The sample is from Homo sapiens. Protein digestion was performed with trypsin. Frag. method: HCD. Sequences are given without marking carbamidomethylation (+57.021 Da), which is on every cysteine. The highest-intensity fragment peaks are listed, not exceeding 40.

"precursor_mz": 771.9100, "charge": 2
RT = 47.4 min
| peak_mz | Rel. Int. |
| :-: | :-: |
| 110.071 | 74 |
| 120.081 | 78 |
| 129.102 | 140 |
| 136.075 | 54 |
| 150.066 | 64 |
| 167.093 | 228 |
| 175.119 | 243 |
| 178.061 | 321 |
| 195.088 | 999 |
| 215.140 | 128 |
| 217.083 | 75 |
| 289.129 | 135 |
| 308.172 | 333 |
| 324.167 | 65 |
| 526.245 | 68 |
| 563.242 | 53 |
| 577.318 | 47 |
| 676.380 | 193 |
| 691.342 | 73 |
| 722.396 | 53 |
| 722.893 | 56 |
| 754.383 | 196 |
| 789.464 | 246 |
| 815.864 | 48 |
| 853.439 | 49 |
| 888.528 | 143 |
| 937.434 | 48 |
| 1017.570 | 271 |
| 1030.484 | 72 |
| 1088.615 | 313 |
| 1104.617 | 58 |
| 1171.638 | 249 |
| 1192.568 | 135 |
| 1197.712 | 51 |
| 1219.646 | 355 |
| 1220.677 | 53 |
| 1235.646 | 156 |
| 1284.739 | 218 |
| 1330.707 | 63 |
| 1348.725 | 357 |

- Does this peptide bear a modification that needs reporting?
  Yes. The peptide carries the following: oxidation on M4.

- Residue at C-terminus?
  Arginine [R].

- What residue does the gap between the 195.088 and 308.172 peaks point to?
  The step is 113.084; leucine or isoleucine (L/I) has residue mass 113.084 and matches it.

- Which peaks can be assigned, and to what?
  y(1) (175.119), y(5) (577.318), y(6) (676.380), y(7) (789.464), y(8) (888.528), y(9) (1017.570), y(10) (1088.615), y(11) (1235.646), y(12) (1348.725), b(2) (195.088), b(3) (308.172), b(5) (526.245), y(2)-NH3 (289.129), y(12)-CH4SO (1284.739), y(12)-H2O (1330.707), b(12)-H2O (1219.646), a(2) (167.093), Imm-H (110.071)

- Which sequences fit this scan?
  GHLM[Oxidation]AEVIVVATMR [0.99]

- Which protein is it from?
  Polyunsaturated fatty acid lipoxygenase ALOX15 (ALOX15, P16050), residues 364 to 377.